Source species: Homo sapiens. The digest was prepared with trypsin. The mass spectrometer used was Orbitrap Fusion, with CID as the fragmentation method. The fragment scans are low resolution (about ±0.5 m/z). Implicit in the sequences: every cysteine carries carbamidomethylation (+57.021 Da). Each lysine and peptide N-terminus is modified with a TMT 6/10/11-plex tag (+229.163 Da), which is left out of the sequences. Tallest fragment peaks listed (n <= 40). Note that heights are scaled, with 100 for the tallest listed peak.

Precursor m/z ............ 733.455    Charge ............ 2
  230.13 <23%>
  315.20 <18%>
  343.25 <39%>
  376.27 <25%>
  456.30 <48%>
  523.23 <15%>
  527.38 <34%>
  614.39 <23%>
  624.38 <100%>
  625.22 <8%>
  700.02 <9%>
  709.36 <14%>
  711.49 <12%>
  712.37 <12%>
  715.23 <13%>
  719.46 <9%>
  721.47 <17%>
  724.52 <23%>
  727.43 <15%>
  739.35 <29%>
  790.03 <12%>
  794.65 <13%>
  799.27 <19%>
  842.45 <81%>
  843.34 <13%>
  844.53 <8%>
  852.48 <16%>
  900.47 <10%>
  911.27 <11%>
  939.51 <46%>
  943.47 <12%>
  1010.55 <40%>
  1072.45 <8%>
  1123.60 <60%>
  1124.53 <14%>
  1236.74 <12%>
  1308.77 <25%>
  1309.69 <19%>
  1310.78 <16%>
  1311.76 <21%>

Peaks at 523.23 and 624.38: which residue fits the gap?
Gap of 101.15 observed, consistent with residue mass 101.05 for threonine (T).

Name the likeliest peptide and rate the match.
ILASLDTFK (confidence 99%)

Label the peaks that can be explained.
* 624.38 = y3
* 842.45 = b6
* 1123.60 = y8
* 456.30 = b2
* 939.51 = y6
* 1010.55 = y7
* 343.25 = b1
* 527.38 = b3
* 739.35 = y4
* 376.27 = y1
* 614.39 = b4
* 724.52 = precursor-18^2+
* 315.20 = a1
* 721.47 = y4-18
* 852.48 = y5
* 727.43 = b5
* 523.23 = y2
* 709.36 = b5-18
* 1124.53 = y8 isotope
* 843.34 = b6 isotope
* 943.47 = b7
* 625.22 = y3 isotope
* 1072.45 = b8-18

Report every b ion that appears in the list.
b1, b2, b3, b4, b5, b6 and b7.

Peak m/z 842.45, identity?
You are looking at b6 at m/z 842.45, which corresponds to the first 6 residues (ILASLD), charge 1+.

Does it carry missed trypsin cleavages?
No missed cleavages.

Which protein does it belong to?
Beta-centractin (ACTR1B, P42025), residues 346 to 354; the same sequence is also encoded elsewhere (other genes: 1).